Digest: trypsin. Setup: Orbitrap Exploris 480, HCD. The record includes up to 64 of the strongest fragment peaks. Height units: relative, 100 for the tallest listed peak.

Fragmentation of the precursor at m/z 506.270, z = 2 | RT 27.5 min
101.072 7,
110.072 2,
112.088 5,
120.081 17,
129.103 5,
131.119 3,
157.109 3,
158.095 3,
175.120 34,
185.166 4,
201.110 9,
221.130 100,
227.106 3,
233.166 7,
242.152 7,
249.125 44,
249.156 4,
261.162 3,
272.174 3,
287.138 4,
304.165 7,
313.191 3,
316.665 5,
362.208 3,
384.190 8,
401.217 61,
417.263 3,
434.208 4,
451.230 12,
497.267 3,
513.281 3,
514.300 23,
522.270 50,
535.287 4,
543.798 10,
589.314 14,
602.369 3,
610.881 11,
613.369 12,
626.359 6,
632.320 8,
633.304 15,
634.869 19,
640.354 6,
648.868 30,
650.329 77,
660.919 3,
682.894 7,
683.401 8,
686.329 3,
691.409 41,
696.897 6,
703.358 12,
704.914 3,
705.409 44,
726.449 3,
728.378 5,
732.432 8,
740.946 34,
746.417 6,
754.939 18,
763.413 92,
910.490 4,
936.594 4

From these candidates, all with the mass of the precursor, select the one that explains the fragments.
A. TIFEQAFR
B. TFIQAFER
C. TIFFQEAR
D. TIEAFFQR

Answer: B
Ion matches (b and y): 4 for A, 9 for B, 4 for C and 2 for D.

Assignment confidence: 99%
Fragment assignments:
101.072	immonium Q
112.088	immonium R-NH3
120.081	immonium F
157.109	y1-H2O
158.095	y1-NH3
175.120	y1
221.130	a2
233.166	internal FI-CO
242.152	internal IQ
249.125	b2
261.162	internal FI
287.138	y2-NH3
304.165	y2
313.191	internal IQA
316.665	y5-H2O++
362.208	b3
434.208	y3-NH3
451.230	y3
497.267	parent-H2O++
522.270	y4
632.320	y5-H2O
633.304	y5-NH3
650.329	y5
763.413	y6
910.490	y7
Apparently also in the isolation window: RFLGDNVQRPLLVLPER [z=4] - y3 401.217, b3 417.263, y4 514.300, b5 589.314, y5 613.369, b6 703.358, y8 936.594